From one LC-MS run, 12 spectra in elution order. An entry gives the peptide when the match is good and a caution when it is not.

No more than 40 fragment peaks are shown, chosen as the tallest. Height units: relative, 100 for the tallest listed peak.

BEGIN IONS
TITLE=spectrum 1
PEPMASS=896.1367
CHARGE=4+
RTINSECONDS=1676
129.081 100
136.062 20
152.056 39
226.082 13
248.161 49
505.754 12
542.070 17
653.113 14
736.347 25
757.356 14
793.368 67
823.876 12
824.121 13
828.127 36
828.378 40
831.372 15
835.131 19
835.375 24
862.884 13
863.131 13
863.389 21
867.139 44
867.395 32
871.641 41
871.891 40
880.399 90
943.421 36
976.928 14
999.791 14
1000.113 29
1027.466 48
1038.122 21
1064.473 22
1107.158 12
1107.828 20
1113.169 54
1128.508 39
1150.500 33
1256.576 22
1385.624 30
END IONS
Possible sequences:
- S[+79.9663]SSKDSRPSQAAGDNQGDEAKEQTFSGGTSQDTK (prob. 40%)
- SS[+79.9663]SKDSRPSQAAGDNQGDEAKEQTFSGGTSQDTK (prob. 10%)
- SSSKDS[+79.9663]RPSQAAGDNQGDEAKEQTFSGGTSQDTK (prob. 10%)
- SSSKDSRPS[+79.9663]QAAGDNQGDEAKEQTFSGGTSQDTK (prob. 10%)
The peaks do not settle the modification site.
Labelled peaks, assuming the first: 248.161 y2, 736.347 y7, 793.368 y8, 880.399 y9, 1027.466 y10, 1128.508 y11, 1256.576 y12, 1385.624 y13, 757.356 y14(2+), 943.421 y18(2+), 1064.473 y20(2+), 1150.500 y22(2+), 999.791 y29(3+), 1038.122 y30(3+), 828.378 b17-98(2+), 871.641 parent-98(4+), 871.891 parent-98(4+)+i

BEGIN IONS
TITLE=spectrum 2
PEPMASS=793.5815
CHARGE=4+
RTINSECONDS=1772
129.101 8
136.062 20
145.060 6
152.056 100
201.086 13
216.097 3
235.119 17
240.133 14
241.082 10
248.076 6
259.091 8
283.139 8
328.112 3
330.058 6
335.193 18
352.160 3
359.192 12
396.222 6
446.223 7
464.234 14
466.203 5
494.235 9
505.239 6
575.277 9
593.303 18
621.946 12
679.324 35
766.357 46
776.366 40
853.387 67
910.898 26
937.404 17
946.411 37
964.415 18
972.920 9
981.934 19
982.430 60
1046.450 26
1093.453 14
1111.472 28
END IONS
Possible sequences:
- GSLTPHPAAC[+57.0215]DKDGQTDS[+79.9663]AAEESSSQETSK (prob. 50%)
- GSLTPHPAAC[+57.0215]DKDGQT[+79.9663]DSAAEESSSQETSK (prob. 40%)
The peaks do not settle the modification site.
Labelled peaks, assuming the first: 335.193 y3, 464.234 y4, 679.324 y6, 766.357 y7, 853.387 y8, 982.430 y9, 1111.472 y10, 145.060 b2, 359.192 b4, 593.303 b6, 129.101 y1-18, 446.223 y4-18, 964.415 y9-18, 1093.453 y10-18, 240.133 b3-18, 910.898 b18-98(2+), 946.411 b19-98(2+), 981.934 b20-98(2+), 1046.450 b21-98(2+), 201.086 int AE, 216.097 int SQ, 235.119 int PH, 241.082 int EE-18, 259.091 int EE

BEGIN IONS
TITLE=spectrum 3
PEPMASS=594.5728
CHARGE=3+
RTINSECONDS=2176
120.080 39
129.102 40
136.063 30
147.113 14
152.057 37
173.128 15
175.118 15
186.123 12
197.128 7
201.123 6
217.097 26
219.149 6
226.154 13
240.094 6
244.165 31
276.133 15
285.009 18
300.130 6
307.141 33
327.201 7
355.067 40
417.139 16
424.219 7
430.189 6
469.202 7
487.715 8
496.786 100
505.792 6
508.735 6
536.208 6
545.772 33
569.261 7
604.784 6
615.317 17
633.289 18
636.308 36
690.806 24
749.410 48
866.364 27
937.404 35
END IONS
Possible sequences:
- S[+79.9663]SFDGASLASDKNDC[+57.0215]K (prob. 55%)
- SS[+79.9663]FDGASLASDKNDC[+57.0215]K (prob. 40%)
The peaks do not settle the modification site.
Labelled peaks, assuming the first: 147.113 y1, 307.141 y2, 536.208 y4, 866.364 y7, 937.404 y8, 469.202 y8(2+), 569.261 y10(2+), 604.784 y11(2+), 633.289 y12(2+), 690.806 y13(2+), 129.102 y1-18, 120.080 immonium F

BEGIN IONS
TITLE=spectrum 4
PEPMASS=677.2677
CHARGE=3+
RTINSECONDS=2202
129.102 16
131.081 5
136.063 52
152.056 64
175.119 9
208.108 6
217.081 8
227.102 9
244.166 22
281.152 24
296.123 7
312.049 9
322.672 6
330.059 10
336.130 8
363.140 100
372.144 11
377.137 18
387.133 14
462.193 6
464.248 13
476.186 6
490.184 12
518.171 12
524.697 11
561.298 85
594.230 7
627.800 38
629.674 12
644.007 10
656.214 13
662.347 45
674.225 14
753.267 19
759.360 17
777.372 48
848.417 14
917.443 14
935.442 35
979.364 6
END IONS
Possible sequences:
- MPC[+57.0215]ESS[+79.9663]PPESADTPTSTR (prob. 80%)
- MPC[+57.0215]ES[+79.9663]SPPESADTPTSTR (prob. 15%)
The peaks do not settle the modification site.
Labelled peaks, assuming the first: 175.119 y1, 464.248 y4, 561.298 y5, 281.152 y5(2+), 662.347 y6, 777.372 y7, 848.417 y8, 935.442 y9, 518.171 b4, 322.672 y6-18(2+), 759.360 y7-18, 917.443 y9-18, 674.225 b6-98, 217.081 int ES, 227.102 int PE, 387.133 int PC[+57.0215]E

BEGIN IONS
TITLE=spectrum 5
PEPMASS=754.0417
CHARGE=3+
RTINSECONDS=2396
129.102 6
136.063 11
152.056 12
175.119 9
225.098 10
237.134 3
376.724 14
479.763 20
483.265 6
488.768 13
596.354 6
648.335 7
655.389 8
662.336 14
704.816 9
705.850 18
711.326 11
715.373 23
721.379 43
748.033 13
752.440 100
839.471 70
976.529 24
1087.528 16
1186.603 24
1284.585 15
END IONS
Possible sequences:
- LSRGS[+79.9663]ISSTSEVHSPPNVGLR (prob. 40%)
- LS[+79.9663]RGSISSTSEVHSPPNVGLR (prob. 30%)
- LSRGSIS[+79.9663]STSEVHSPPNVGLR (prob. 5%)
- LSRGSISS[+79.9663]TSEVHSPPNVGLR (prob. 5%)
The peaks do not settle the modification site.
Labelled peaks, assuming the first: 175.119 y1, 655.389 y6, 752.440 y7, 376.724 y7(2+), 839.471 y8, 976.529 y9, 488.768 y9(2+), 1284.585 b12, 711.326 b13(2+), 479.763 y9-18(2+), 483.265 b5-98, 596.354 b6-98, 1087.528 b11-98, 1186.603 b12-98, 662.336 b13-98(2+), 705.850 b14-98(2+), 721.379 parent-98(3+), 748.033 parent-18(3+), 225.098 int HS, 237.134 int VH

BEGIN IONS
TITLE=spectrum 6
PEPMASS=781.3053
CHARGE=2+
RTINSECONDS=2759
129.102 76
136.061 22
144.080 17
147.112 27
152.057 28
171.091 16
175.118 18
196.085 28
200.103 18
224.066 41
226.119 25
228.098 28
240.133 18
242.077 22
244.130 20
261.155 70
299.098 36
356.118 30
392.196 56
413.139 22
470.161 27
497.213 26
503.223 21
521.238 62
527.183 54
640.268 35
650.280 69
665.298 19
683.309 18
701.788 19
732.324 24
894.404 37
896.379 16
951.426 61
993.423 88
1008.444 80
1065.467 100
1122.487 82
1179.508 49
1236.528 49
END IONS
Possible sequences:
- AS[+79.9663]SGGGGGGLMEEMNK (prob. 80%)
- ASS[+79.9663]GGGGGGLMEEMNK (prob. 20%)
The peaks do not settle the modification site.
Labelled peaks, assuming the first: 147.112 y1, 261.155 y2, 392.196 y3, 521.238 y4, 650.280 y5, 894.404 y7, 951.426 y8, 1008.444 y9, 1065.467 y10, 1122.487 y11, 1179.508 y12, 1236.528 y13, 129.102 y1-18, 244.130 y2-17, 503.223 y4-18, 228.098 b3-98, 683.309 b10-98

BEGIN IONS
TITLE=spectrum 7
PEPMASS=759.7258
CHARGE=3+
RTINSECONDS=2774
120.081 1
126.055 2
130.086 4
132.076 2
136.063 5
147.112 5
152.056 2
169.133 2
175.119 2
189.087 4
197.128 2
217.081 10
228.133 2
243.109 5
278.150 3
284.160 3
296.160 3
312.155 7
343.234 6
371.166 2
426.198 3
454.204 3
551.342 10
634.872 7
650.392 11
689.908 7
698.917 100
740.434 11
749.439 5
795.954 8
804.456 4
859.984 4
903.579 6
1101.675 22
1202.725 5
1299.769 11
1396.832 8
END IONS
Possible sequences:
- SEINQQT[+79.9663]PPTPTPRPPLPVK (prob. 60%)
- S[+79.9663]EINQQTPPTPTPRPPLPVK (prob. 35%)
The peaks do not settle the modification site.
Labelled peaks, assuming the first: 147.112 y1, 343.234 y3, 903.579 y8, 1101.675 y10, 551.342 y10(2+), 1202.725 y11, 1299.769 y12, 650.392 y12(2+), 1396.832 y13, 698.917 y13(2+), 217.081 b2, 130.086 y1-17, 689.908 y13-18(2+), 740.434 y14-98(2+), 312.155 b3-18, 426.198 b4-18, 189.087 a2, 169.133 int PV-28, 197.128 int PV, 228.133 int IN, 243.109 int NQ, 278.150 int PPT-18, 296.160 int PPT, 371.166 int NQQ

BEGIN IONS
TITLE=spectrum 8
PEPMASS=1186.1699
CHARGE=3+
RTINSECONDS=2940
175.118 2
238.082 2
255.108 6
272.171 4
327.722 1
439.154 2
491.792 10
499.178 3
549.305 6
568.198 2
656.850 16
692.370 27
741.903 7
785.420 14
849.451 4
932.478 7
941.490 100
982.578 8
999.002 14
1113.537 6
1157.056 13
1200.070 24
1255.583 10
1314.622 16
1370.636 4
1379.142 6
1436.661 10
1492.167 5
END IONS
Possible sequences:
- DSSGQEDETQS[+79.9663]SNDDPSQSVASQDAQEIIRPR (prob. 70%)
- DSSGQEDET[+79.9663]QSSNDDPSQSVASQDAQEIIRPR (prob. 15%)
- DSSGQEDETQSS[+79.9663]NDDPSQSVASQDAQEIIRPR (prob. 5%)
The peaks do not settle the modification site.
Labelled peaks, assuming the first: 175.118 y1, 272.171 y2, 327.722 y5(2+), 982.578 y8, 491.792 y8(2+), 549.305 y9(2+), 656.850 y11(2+), 692.370 y12(2+), 741.903 y13(2+), 785.420 y14(2+), 849.451 y15(2+), 941.490 y17(2+), 999.002 y18(2+), 1113.537 y20(2+), 1157.056 y21(2+), 932.478 y17-18(2+), 1255.583 y23-98(2+), 1370.636 y25-98(2+)

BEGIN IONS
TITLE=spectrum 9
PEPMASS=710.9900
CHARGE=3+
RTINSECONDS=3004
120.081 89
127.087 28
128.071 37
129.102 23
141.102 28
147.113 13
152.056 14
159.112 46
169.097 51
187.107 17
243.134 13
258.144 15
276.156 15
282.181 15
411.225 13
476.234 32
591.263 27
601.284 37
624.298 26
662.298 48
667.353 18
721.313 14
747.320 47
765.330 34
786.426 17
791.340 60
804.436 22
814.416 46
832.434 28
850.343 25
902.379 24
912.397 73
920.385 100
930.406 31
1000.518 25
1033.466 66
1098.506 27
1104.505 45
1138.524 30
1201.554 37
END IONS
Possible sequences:
- RVSAT[+79.9663]TSFPALEEADAEEK (prob. 40%)
- RVS[+79.9663]ATTSFPALEEADAEEK (prob. 40%)
- RVSATT[+79.9663]SFPALEEADAEEK (prob. 20%)
The peaks do not settle the modification site.
Labelled peaks, assuming the first: 147.113 y1, 276.156 y2, 476.234 y4, 591.263 y5, 662.298 y6, 791.340 y7, 920.385 y8, 1033.466 y9, 1104.505 y10, 1201.554 y11, 601.284 y11(2+), 930.406 b8, 1098.506 b10, 129.102 y1-18, 258.144 y2-18, 902.379 y8-18, 120.081 b2-17(2+), 765.330 b7-18, 832.434 b8-98, 912.397 b8-18, 1000.518 b10-98, 141.102 int PA-28, 159.112 int VS-28, 169.097 int PA, 187.107 int VS, 243.134 int LE, 282.181 int PAL, 411.225 int PALE

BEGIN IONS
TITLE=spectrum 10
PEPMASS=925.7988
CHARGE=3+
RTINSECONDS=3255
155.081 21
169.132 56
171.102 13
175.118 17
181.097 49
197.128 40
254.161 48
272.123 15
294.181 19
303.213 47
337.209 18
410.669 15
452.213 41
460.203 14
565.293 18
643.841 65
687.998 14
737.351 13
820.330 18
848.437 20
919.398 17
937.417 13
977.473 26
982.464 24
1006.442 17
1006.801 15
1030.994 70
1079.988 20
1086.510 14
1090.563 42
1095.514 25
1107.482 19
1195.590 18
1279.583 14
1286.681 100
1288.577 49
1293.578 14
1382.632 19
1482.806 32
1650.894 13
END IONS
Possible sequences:
- RPSTS[+79.9663]QTVSTPAPVPVIESTEAIEAK (prob. 35%)
- RPS[+79.9663]TSQTVSTPAPVPVIESTEAIEAK (prob. 35%)
- RPST[+79.9663]SQTVSTPAPVPVIESTEAIEAK (prob. 15%)
The peaks do not settle the modification site.
Labelled peaks, assuming the first: 848.437 y8, 977.473 y9, 1090.563 y10, 1286.681 y12, 643.841 y12(2+), 1482.806 y14, 1650.894 y16, 254.161 b2, 171.102 b3(2+), 937.417 b8, 1293.578 b12, 820.330 b7-18, 410.669 b7-18(2+), 919.398 b8-18, 460.203 b8-18(2+), 1006.442 b9-18, 1107.482 b10-18, 1195.590 b12-98, 169.132 int PV-28, 197.128 int PV, 294.181 int PVP

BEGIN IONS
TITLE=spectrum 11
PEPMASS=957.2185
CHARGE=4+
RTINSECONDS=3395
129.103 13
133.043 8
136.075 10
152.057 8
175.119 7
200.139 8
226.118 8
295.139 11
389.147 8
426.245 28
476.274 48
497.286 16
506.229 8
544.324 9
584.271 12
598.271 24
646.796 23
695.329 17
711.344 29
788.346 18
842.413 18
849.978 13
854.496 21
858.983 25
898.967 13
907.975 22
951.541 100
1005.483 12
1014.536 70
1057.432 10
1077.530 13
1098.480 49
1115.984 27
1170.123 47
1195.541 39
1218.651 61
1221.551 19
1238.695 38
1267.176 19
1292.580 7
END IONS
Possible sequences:
- SDNSDIRPSGS[+79.9663]PPPPTLPASPSNHVSSLPPFIAPPGR (prob. 35%)
- SDNSDIRPS[+79.9663]GSPPPPTLPASPSNHVSSLPPFIAPPGR (prob. 30%)
- S[+79.9663]DNSDIRPSGSPPPPTLPASPSNHVSSLPPFIAPPGR (prob. 15%)
- SDNS[+79.9663]DIRPSGSPPPPTLPASPSNHVSSLPPFIAPPGR (prob. 5%)
The peaks do not settle the modification site.
Labelled peaks, assuming the first: 175.119 y1, 426.245 y4, 497.286 y5, 854.496 y8, 951.541 y9, 476.274 y9(2+), 1238.695 y12, 1014.536 y20(2+), 1170.123 y23(2+), 1218.651 y24(2+), 1267.176 y25(2+), 788.346 b7, 506.229 b10-18(2+), 1098.480 b11-98, 1195.541 b12-98, 598.271 b12-98(2+), 1292.580 b13-98, 646.796 b13-98(2+), 695.329 b14-98(2+)

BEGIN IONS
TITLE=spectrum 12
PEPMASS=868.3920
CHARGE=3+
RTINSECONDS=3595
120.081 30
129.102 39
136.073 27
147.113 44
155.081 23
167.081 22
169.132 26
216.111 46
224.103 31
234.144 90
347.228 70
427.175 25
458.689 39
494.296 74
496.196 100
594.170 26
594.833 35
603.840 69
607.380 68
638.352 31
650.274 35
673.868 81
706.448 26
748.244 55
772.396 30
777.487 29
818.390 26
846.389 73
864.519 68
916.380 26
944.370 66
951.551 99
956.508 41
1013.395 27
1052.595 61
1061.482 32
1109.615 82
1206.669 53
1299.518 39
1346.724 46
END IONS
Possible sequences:
- SMAHS[+79.9663]PGPVSQAS[+79.9663]PGTSSAVLFLSK (prob. 99%)
Labelled peaks: 147.113 y1, 234.144 y2, 347.228 y3, 494.296 y4, 607.380 y5, 706.448 y6, 777.487 y7, 864.519 y8, 951.551 y9, 1052.595 y10, 1109.615 y11, 1206.669 y12, 603.840 y12(2+), 427.175 b4, 594.170 b5, 748.244 b7, 944.370 b9, 129.102 y1-18, 594.833 y12-18(2+), 638.352 y13-98(2+), 1346.724 y14-98, 673.868 y14-98(2+), 956.508 y20-98(2+), 496.196 b5-98, 650.274 b7-98, 846.389 b9-98, 1013.395 b10-18, 1061.482 b11-98, 1299.518 b13-98, 155.081 int PG, 120.081 immonium F

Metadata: The material is from Homo sapiens. Conditions of this sample: material: cancer cell line. Protein digestion was performed with trypsin. Mass spectrometer: Q Exactive Plus.